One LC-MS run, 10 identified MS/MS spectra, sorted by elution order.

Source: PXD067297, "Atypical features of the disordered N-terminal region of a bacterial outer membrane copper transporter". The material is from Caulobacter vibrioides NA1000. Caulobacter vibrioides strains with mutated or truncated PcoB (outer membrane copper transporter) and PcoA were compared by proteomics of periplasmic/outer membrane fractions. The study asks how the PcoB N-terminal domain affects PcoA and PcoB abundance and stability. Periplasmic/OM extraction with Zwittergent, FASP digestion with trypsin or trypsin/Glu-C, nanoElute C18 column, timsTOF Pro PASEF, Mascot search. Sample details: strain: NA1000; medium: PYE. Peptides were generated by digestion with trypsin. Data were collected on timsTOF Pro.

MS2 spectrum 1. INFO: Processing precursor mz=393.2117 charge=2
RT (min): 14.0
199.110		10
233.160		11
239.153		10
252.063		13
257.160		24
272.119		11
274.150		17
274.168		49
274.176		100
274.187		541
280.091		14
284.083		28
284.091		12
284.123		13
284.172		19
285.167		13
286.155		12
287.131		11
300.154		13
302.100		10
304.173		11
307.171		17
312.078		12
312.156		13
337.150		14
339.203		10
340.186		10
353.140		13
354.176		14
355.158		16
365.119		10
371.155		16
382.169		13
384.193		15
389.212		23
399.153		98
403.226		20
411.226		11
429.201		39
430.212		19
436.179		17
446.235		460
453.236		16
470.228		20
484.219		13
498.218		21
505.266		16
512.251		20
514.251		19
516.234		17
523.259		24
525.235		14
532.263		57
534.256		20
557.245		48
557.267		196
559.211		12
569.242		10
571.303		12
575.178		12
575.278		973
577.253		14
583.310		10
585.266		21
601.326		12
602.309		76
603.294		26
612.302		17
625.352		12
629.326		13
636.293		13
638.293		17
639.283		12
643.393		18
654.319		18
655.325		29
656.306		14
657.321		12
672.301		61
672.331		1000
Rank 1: LPEGDVR - very strong, 99%
Marked peaks:
- 672.331: y6
- 575.278: y5
- 274.187: y2
- 446.235: y4
- 557.267: y5-H2O
- 399.153: internal PEGD
- 257.160: y2-NH3
- 389.212: y3
- 498.218: internal PEGDV
- 654.319: y6-H2O
- 284.123: internal PEG
- 340.186: b3
- 302.100: internal EGD

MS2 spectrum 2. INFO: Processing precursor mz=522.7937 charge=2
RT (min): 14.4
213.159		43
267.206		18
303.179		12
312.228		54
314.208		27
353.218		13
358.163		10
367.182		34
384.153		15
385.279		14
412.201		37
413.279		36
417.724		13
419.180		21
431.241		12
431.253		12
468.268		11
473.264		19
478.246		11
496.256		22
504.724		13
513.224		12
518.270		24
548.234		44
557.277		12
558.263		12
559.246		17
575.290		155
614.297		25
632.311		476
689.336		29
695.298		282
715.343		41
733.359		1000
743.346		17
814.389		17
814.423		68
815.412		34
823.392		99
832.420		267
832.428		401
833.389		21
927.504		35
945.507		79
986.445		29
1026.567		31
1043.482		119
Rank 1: VLVTGGSQGAR - very strong, 99%
Marked peaks:
- 733.359: y8
- 632.311: y7
- 832.428: y9
- 575.290: y6
- 945.507: y10
- 814.423: y9-H2O
- 312.228: b3
- 213.159: b2
- 715.343: y8-H2O
- 413.279: b4
- 927.504: y10-H2O
- 367.182: y8++
- 815.412: y9-NH3
- 314.208: internal LVT
- 614.297: y7-H2O
- 518.270: y5
- 473.264: y10++
- 385.279: a4
- 557.277: y6-H2O
- 303.179: y3
- 431.241: y4
- 558.263: y6-NH3
Likely interfering peptide: GYKFEEDR, 2+, precursor 522.24. Ions: b4 496.256, y4 548.234, y5 695.298, y6 823.392

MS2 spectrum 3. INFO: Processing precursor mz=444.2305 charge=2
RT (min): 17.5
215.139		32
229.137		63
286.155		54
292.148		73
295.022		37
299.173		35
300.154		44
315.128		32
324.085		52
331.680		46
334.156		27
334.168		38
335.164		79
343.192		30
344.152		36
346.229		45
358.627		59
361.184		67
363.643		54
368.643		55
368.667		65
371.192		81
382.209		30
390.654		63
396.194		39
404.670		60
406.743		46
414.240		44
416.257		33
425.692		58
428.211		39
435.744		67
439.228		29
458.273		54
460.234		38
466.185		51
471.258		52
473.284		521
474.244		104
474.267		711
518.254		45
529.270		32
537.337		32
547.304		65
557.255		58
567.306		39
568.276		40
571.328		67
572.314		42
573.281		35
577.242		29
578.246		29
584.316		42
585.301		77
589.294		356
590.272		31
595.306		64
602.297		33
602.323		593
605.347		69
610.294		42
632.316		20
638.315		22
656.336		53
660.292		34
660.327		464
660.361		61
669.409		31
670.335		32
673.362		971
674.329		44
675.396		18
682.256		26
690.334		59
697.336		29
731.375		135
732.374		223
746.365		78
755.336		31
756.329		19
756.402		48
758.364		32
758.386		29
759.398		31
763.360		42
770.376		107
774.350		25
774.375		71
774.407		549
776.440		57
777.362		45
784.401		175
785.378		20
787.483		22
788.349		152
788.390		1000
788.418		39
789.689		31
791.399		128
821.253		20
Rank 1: VGAADLADR - very strong, 99%
Marked peaks:
- 788.390: y8
- 474.267: y4
- 660.327: y6
- 589.294: y5
- 731.375: y7
- 770.376: y8-H2O
- 371.192: internal AADL
- 361.184: y3
- 300.154: internal ADL
- 396.194: b5-H2O
- 344.152: y3-NH3
- 299.173: b4
- 315.128: internal GAAD

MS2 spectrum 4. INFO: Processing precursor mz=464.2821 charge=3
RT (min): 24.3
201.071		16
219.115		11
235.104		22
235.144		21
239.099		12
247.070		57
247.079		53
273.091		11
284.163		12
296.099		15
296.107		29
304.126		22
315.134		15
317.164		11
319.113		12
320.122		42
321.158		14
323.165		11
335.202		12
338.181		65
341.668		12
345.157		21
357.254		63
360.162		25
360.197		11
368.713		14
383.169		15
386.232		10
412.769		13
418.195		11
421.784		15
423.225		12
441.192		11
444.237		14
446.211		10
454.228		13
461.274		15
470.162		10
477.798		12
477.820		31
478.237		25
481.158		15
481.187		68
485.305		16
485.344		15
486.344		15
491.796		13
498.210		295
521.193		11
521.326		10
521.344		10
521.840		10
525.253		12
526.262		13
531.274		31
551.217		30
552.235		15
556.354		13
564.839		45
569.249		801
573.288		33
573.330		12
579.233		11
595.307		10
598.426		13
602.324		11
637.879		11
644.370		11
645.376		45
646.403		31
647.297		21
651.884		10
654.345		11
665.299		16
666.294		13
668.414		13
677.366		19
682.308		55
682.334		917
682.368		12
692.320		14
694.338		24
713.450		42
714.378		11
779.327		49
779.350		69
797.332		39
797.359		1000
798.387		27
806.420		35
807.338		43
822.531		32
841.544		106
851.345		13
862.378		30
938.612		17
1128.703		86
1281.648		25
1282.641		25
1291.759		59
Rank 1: VYSSIKDLKPIK - strong, 90%
Marked peaks:
- 841.544: y7
- 1128.703: y10
- 357.254: y3
- 1291.759: y11
- 713.450: y6
- 477.820: y8++
- 235.144: a2
- 485.344: y4
- 598.426: y5
- 412.769: y7-NH3++
- 637.879: y11-NH3++
- 521.344: y9++

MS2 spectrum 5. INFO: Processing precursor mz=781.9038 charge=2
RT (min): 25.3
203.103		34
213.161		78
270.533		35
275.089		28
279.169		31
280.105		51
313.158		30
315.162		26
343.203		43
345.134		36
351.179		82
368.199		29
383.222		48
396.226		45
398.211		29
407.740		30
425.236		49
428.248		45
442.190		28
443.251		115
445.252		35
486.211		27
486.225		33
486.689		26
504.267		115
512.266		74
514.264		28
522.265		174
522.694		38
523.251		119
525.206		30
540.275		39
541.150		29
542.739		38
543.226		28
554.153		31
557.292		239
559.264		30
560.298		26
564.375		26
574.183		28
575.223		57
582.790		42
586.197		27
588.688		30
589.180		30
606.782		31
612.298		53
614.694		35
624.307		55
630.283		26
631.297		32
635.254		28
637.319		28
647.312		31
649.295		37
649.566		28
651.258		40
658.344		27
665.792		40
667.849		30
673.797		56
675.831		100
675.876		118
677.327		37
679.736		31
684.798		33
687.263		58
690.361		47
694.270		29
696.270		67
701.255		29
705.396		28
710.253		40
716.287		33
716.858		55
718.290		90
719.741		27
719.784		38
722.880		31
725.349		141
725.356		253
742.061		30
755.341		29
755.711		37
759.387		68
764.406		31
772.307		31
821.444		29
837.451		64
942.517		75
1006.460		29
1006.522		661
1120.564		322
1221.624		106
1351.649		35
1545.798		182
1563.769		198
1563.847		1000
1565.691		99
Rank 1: VLETNPALTTM[Oxidation]TGAK - very strong, 99%
Marked peaks:
- 1006.522: y10
- 1120.564: y11
- 557.292: b5
- 725.349: y7
- 523.251: y5
- 443.251: b4
- 1221.624: y12
- 675.831: y13++
- 213.161: b2
- 624.307: y6
- 425.236: b4-H2O
- 396.226: internal NPAL
- 821.444: b8-NH3
- 442.190: internal ETNP
- 637.319: b6-NH3

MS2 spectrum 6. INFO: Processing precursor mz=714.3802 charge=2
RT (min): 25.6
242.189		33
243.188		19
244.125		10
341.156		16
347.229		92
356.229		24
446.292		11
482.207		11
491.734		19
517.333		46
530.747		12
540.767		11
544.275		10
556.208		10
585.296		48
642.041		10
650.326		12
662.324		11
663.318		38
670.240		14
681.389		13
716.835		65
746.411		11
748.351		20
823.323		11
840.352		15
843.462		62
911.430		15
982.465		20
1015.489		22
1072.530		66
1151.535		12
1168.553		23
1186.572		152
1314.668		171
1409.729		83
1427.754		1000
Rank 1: LKNGGDYYAVSLK - very strong, 99%
Marked peaks:
- 1427.754: prec
- 1314.668: y12
- 1186.572: y11
- 347.229: y3
- 1072.530: y10
- 843.462: y7
- 585.296: b6
- 517.333: y5
- 242.189: b2
- 356.229: b3
- 1168.553: b11
- 748.351: b7
- 982.465: b9
- 491.734: b9++
- 911.430: b8
- 1151.535: b11-NH3
- 446.292: y4

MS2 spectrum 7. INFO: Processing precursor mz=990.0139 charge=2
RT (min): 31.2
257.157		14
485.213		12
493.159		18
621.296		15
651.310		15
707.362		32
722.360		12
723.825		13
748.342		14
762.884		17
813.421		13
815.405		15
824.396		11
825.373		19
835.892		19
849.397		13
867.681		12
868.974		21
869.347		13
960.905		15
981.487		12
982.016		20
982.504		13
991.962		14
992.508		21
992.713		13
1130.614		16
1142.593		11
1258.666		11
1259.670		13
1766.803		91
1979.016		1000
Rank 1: NQIVHEGAIGVLGATDEQK - strong, 90%
Marked peaks:
- 1979.016: prec
- 868.974: y17++
- 762.884: y15++
- 1130.614: y11
- 748.342: y7
- 1259.670: y13 iso1
- 981.487: prec-NH3++
- 1258.666: y13

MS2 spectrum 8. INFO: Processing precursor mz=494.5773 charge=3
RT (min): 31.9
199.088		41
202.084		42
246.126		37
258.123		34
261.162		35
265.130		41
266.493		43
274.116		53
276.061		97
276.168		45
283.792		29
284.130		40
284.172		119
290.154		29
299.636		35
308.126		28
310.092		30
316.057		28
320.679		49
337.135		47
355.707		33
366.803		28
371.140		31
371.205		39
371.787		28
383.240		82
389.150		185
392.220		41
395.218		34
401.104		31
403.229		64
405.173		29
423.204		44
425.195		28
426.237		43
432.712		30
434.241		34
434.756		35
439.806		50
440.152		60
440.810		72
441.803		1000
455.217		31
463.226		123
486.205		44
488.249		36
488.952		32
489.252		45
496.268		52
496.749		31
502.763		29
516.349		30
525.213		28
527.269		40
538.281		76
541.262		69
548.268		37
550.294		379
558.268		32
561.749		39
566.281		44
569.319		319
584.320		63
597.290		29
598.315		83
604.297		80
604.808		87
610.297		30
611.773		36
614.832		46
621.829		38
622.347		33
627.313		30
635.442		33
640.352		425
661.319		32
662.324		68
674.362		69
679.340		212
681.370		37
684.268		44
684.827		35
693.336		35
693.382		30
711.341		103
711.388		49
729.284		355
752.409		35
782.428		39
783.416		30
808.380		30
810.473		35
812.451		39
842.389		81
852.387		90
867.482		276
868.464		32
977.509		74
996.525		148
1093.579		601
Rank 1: IC[Carbamidomethyl]DPEGGLAWVHK - very strong, 99%
Marked peaks:
- 1093.579: y10
- 640.352: y5
- 729.284: b7
- 569.319: y4
- 867.482: y8
- 389.150: b3
- 996.525: y9
- 284.172: y2
- 604.808: y11++
- 383.240: y3
- 538.281: y10-H2O++
- 320.679: y5++
- 486.205: b4
- 371.205: internal LAW
- 246.126: a2
- 810.473: y7
- 684.827: y12++
- 434.241: y8++
- 371.140: b3-H2O
Likely interfering peptide: M[Oxidation]YEFLDR, 2+, precursor 495.22. Ions: y3 403.229, b3 440.152, y4 550.294, y5 679.340

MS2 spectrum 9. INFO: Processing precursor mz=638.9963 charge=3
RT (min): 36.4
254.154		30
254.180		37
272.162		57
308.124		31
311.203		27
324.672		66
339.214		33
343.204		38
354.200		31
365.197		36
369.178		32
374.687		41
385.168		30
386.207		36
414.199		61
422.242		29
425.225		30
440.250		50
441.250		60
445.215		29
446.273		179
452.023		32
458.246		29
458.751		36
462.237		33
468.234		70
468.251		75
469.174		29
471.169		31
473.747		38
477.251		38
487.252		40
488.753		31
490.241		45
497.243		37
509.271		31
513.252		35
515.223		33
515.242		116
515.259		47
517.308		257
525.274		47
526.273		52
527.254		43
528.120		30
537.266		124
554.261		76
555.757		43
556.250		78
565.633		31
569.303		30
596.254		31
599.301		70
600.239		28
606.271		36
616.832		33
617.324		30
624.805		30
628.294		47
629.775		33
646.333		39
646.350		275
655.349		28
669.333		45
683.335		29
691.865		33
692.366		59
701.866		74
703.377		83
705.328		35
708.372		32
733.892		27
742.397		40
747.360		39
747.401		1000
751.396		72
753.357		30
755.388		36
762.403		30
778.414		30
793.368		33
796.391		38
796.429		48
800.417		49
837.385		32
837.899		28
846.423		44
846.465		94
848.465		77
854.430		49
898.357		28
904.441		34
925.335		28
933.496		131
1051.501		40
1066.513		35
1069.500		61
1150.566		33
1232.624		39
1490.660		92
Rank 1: ADINTPALGESVTEATVAR - very strong, 99%
Marked peaks:
- 747.401: y7
- 646.350: y6
- 517.308: y5
- 446.273: y4
- 933.496: y9
- 515.242: b5
- 846.465: y8
- 751.396: y15++
- 414.199: b4
- 1069.500: b11
- 692.366: y14-NH3++
- 272.162: a3
- 796.429: b8
- 487.252: a5
- 742.397: y15-H2O++
- 1051.501: b11-H2O
- 1232.624: y12
- 497.243: b5-H2O
- 365.197: y7-H2O++
- 691.865: y14-H2O++
- 616.832: y12++
- 1150.566: b12-H2O
- 778.414: b8-H2O
- 458.246: y9-H2O++
- 683.335: b7

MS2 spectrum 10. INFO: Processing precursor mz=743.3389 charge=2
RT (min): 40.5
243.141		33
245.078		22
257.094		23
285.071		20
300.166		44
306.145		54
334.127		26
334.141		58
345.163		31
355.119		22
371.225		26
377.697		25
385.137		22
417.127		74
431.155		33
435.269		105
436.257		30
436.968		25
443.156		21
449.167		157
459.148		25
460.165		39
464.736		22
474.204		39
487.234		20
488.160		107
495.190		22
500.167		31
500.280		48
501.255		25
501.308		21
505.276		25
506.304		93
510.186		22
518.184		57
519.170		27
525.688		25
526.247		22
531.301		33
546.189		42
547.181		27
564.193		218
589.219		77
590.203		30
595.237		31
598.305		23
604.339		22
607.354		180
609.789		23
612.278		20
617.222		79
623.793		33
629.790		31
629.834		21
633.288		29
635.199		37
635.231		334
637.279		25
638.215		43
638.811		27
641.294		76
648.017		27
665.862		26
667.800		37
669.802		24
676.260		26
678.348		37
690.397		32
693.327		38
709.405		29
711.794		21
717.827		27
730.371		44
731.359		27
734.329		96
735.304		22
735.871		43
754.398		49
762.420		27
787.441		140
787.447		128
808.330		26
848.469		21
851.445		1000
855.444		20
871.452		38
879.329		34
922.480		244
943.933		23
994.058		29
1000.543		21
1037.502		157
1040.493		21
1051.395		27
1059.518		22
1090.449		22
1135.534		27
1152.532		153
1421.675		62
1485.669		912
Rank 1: FGEDDAPM[Oxidation]TAFIR - very strong, 99%
Marked peaks:
- 851.445: y7
- 1485.669: prec
- 635.231: b6
- 922.480: y8
- 564.193: b5
- 607.354: y5
- 449.167: b4
- 1037.502: y9
- 1152.532: y10
- 787.447: y7-CH4SO
- 435.269: y3
- 734.329: prec-H2O++
- 506.304: y4
- 617.222: b6-H2O
- 641.294: y11++
- 417.127: internal GEDD
- 334.141: b3
- 306.145: a3
- 754.398: y6
- 546.189: b5-H2O
- 879.329: b8
- 431.155: b4-H2O
- 690.397: y6-CH4SO
- 1051.395: b10
- 377.697: y6++
- 669.802: y12++
- 245.078: internal ED